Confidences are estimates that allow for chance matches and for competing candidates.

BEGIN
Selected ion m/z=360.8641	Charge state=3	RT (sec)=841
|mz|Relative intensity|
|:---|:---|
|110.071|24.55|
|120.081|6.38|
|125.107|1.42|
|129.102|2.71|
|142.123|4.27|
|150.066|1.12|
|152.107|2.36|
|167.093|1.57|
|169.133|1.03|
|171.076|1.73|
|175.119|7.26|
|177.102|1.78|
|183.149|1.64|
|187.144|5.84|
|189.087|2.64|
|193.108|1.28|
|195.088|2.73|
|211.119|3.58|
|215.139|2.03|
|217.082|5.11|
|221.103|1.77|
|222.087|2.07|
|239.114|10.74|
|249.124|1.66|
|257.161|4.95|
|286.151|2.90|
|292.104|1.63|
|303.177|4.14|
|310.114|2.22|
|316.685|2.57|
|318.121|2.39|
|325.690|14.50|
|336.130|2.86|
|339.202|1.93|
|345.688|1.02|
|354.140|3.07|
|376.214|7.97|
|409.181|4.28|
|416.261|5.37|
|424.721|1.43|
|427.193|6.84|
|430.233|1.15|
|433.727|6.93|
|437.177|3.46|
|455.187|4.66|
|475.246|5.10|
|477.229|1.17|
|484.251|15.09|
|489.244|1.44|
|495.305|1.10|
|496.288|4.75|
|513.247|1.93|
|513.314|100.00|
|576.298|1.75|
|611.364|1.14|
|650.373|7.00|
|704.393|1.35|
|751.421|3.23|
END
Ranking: {"LTDTHPIQR": 0.99}
Modified residues: none
Chemical formula: C46H77N15O15
Monoisotopic mass: 1079.5724 Da
Precursor mass error: -1.7 ppm
Intensity explained: 79%
Measured neutral mass: 1079.570 Da
Residues whose order the peaks leave open: none
Assignments:
513.314	y4
110.071	imm H
484.251	y8 2+
325.690	y5 2+
239.114	TH internal
376.214	y6 2+
175.119	y1
650.373	y5
433.727	y7 2+
187.144	a2
416.261	y3
217.082	TD internal
475.246	y8-H2O 2+
257.161	y4 2+
496.288	y4-NH3
455.187	TDTH internal
303.177	y2
211.119	TH-CO internal
751.421	y6
354.140	DTH internal
286.151	y2-NH3
336.130	DTH-H2O internal
189.087	TD-CO internal
215.139	b2
339.202	PIQ internal
221.103	TH-H2O internal
424.721	y7-H2O 2+
495.305	y4-H2O

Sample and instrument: Sample details: run type: standard; material: synthetic tryptic peptide pool. Data were collected with HCD fragmentation on Orbitrap Fusion ETD. Origin: chemical peptide synthesis.